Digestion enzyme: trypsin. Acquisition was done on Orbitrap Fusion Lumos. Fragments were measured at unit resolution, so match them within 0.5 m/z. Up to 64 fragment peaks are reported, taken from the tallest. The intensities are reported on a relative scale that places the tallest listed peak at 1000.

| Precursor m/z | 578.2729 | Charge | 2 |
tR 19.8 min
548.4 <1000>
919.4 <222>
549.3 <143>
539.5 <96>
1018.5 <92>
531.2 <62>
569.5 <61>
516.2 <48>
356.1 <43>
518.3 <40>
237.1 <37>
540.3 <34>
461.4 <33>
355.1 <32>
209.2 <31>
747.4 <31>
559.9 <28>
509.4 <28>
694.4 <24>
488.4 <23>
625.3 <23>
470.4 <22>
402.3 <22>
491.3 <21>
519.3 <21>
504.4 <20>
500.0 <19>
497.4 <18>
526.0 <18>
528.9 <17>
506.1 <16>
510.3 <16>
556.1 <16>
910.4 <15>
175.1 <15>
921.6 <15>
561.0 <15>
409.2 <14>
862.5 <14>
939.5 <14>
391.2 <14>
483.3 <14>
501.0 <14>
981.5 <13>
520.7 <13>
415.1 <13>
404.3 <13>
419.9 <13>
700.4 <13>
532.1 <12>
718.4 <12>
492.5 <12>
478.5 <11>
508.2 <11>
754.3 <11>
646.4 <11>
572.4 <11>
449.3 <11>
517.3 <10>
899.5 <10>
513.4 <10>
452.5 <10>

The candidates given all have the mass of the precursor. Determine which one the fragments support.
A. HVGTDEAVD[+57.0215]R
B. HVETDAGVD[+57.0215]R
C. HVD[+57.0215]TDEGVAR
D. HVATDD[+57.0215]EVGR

Answer: C

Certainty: 0.90
Assignments:
mz,ion
402.3,y4
531.2,y5
747.4,y7
919.4,y8
1018.5,y9
237.1,b2
625.3,b5
491.3,b9(2+)
209.2,a2
569.5,parent-18(2+)
532.1,y5 iso1